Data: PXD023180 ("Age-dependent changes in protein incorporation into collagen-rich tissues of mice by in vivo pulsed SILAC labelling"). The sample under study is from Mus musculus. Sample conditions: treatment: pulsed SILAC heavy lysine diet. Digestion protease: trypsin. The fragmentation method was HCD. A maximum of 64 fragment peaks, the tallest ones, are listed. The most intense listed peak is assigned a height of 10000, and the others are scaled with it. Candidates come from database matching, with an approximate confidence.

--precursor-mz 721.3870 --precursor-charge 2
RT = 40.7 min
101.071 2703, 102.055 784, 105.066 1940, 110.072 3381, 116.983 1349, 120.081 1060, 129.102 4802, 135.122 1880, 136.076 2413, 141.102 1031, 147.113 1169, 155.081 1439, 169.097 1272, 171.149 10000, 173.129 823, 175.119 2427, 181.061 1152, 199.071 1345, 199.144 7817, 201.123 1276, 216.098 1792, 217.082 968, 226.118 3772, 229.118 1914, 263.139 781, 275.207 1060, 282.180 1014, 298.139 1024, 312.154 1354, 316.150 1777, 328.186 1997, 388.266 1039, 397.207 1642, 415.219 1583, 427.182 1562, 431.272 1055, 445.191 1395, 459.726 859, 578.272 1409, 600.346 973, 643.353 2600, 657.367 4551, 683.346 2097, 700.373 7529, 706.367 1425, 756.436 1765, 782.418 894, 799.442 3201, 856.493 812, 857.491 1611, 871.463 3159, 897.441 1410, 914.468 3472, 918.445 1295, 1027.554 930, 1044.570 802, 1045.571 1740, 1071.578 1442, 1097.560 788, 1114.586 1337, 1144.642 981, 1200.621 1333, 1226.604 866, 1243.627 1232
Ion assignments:
ion	m/z
y1	175.12
y3	431.27
y5	643.35
y6	700.37
y7	799.44
y8	914.47
y9	1027.55
y10	1114.59
y11	1243.63
b2	199.14
b3	328.19
b4	415.22
y6-NH3	683.35
y7-NH3	782.42
y8-NH3	897.44
y10-NH3	1097.56
y11-NH3	1226.60
b4-H2O	397.21
a2	171.15
int. GP	155.08
int. SL-CO	173.13
int. ES-H2O	199.07
int. SL	201.12
int. ES	217.08
int. VE	229.12
int. VES-H2O	298.14
int. VES	316.15
int. ESLD	445.19
imm(E)	102.06
Sequences that fit:
  VVESLDVGPDR[Deamidated]VR [0.90]
Modified residues: citrullination on R11; Calculated monoisotopic mass: 1440.7573 Da; Cleavages seen: 9 of 12; Species: Mus musculus; Observed mass: 1440.759 Da